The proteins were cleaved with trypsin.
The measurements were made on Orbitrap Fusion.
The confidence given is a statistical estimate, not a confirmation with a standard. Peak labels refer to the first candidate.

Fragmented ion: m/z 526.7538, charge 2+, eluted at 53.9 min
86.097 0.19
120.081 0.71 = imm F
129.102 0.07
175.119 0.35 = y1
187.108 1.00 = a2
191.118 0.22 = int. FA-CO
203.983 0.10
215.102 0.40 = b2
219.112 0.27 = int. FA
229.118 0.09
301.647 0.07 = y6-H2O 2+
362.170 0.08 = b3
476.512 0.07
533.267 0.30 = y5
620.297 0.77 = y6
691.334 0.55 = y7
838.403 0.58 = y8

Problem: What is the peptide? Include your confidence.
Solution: DVFASGSVDR, 99%

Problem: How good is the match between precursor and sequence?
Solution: The error is -0.4 ppm relative to the theoretical m/z of 526.7540.